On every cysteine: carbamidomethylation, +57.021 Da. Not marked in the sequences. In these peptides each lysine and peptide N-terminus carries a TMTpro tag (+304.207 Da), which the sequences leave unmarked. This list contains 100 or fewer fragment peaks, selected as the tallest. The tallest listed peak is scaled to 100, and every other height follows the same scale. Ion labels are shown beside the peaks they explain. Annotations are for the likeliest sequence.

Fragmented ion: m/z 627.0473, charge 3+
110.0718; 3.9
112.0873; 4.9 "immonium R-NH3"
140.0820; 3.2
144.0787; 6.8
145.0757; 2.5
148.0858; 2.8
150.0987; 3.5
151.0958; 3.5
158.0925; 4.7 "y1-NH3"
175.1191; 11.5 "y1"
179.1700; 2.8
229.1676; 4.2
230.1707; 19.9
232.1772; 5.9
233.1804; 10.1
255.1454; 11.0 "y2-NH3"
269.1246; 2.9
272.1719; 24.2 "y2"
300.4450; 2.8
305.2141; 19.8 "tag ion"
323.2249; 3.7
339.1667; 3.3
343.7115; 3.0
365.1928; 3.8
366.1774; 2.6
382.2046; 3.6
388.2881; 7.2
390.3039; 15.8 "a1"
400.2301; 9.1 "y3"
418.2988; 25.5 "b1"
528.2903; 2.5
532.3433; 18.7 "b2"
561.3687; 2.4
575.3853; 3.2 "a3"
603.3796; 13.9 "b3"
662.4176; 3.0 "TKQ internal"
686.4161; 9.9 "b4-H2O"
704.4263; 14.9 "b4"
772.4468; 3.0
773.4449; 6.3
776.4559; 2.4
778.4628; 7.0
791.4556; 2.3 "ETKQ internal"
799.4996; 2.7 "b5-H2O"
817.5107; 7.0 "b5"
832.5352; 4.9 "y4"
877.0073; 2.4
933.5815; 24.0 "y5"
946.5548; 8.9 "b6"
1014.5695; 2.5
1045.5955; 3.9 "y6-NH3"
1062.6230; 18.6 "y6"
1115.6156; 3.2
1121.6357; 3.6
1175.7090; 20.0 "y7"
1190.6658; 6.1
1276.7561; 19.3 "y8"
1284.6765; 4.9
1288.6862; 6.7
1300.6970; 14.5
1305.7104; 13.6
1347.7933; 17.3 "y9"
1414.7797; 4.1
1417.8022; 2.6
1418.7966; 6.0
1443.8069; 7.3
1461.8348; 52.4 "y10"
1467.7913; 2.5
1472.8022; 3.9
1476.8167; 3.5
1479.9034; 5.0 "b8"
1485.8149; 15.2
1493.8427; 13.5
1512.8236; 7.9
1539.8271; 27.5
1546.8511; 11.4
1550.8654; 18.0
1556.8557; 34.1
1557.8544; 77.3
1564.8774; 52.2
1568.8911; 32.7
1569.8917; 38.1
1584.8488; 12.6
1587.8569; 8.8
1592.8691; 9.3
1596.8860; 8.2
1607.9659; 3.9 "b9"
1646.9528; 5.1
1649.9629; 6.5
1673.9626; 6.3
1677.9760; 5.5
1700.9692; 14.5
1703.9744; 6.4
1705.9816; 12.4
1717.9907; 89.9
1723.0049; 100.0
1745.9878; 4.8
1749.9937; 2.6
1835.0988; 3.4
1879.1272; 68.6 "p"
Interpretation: INATLETKQPR
ID confidence: 99%
Alternatives: none in contention
Mods: only the fixed ones; Formula: C70[13C]14H145N19[15N]4O24; Calculated mass: 1878.1184 Da; Precursor error: +0.9 ppm; Matched intensity: 35%; Cleavages seen: 10 of 10; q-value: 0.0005; Residues whose order the peaks leave open: none

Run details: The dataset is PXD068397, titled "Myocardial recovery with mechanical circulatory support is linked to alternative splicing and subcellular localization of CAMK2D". The sample was sourced from Homo sapiens. The protease here was trypsin. The mass spectrometer used for acquisition was Q Exactive HF-X. Fragment peaks have been charge-reduced to 1+ wherever their charge could be determined.